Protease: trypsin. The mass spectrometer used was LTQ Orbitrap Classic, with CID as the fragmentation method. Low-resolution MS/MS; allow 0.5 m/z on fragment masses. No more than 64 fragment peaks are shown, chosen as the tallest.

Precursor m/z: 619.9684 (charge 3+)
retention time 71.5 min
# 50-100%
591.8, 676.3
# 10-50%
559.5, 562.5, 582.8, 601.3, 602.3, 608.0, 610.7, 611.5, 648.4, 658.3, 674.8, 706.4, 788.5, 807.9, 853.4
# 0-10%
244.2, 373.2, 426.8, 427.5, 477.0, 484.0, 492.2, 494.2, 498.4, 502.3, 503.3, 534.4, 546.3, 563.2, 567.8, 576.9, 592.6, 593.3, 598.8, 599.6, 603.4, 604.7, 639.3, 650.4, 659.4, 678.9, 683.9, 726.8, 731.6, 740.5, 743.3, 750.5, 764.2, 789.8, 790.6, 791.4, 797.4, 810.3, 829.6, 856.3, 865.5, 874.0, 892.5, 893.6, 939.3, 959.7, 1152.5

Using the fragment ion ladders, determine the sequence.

Taking the precursor at m/z 619.9684 with its charge of 3+, we get a neutral mass of 1856.883 Da.

y ions: C-terminus first, starting mass water plus a proton (19.018):
y2 244.2: +225.2 = a mass that would fit K/Q + P
y3 373.2: +129.0 = E
y4 502.3: +129.1 = E
y5 559.5: +57.2 = G
y6 706.4: +146.9 = F
y7 853.4: +147.0 = a gap consistent with F, or M(+15.99)
Remainder from the last y ion to MH+: 1004.5 = an unread stretch

b series, read from the N-terminus, beginning at a proton (1.007):
b ion 492.2: +491.2 = an unread stretch
b ion 563.2: +71.0 = A
b ion 676.3: +113.1 = L/I
b ion 791.4: +115.1 = D
b ion 892.5: +101.1 = T
b ion 1152.5: +260.0 = a mass that would fit E + M, or F + L/I, or L/I + M(+15.99), or P + Y

The complement of y 853.4 lies 113.0 from b 892.5: L/I

Result: <gap 491.2>ALDTL<gap 147.0>FGEE<gap 225.2>, incomplete where a mass is shown. L stands for leucine or isoleucine, which have the same mass.

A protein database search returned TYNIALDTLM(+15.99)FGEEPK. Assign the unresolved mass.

- TYNI: calculated 491.238, observed 491.2
- M(+15.99): calculated 147.035, observed 147.0
- PK: calculated 225.148, observed 225.2
The peptide's calculated mass is 1856.887 Da.

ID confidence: 99%
Fragment annotation: 244.2 is y2+, 373.2 is y3+, 492.2 is b4+, 494.2 is b9-H2O++, 502.3 is y4+, 534.4 is y9++, 546.3 is b5-NH3+, 559.5 is y5+, 563.2 is b5+, 567.8 is b10-H2O++, 576.9 is b10++, 582.8 is y10-H2O++, 591.8 is y10++, 648.4 is y11++ or a6+, 650.4 is b11++, 658.3 is b6-H2O+, 674.8 is y12-H2O++, 676.3 is b6+, 678.9 is b12++, 683.9 is y12++, 706.4 is y6+, 740.5 is y13++, 743.3 is b13++, 788.5 is y14-H2O++, 791.4 is b7+, 797.4 is y14++, 807.9 is b14++, 853.4 is y7+, 892.5 is b8+, 1152.5 is b10+